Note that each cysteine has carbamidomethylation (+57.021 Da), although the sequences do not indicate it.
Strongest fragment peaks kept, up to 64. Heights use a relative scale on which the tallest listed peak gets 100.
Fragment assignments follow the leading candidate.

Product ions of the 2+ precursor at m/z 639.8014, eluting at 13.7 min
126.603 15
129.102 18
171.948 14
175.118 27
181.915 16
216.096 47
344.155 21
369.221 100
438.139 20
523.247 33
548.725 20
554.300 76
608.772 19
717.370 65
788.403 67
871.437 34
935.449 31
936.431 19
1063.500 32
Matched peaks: 175.118 [y1 +R], 369.221 [y3 +PP], 554.300 [y5 +GQ], 717.370 [y6 +Y], 788.403 [y7 +A], 935.449 [y8 +M[+15.9949]], 1063.500 [y9 +Q], 216.096 [b2 +SQ], 344.155 [b3 +Q], 871.437 [y8-CH4SO]
Top hit: SQQM[+15.9949]AYGQPPR
Match confidence: 99%
Alternative assignments: none close
Molecular formula: C53H83N17O18S | Monoisotopic mass: 1277.5823 Da | Precursor error: +4.7 ppm | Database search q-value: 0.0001 | Source protein: GATA-type domain-containing protein (lin-66, O62020) | Organism: Caenorhabditis elegans

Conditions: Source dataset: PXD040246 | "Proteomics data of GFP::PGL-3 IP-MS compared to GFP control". Sampled organism(s): Caenorhabditis elegans. Embryo extracts incubated with GFP-Trap beads, washed, boiled in SDS buffer, SDS-PAGE and in-gel digestion; nanoLC (C18, 73-min gradient) on Orbitrap Exploris 480 with FAIMS Pro (CV -45/-65), DDA, label-free quantification. Sample details: material: embryos; treatment: heat stress (26 °C); extract: GFP-Trap immunoprecipitation. Digestion enzyme: trypsin. Instrument used: Orbitrap Exploris 480. Fragmentation used: HCD.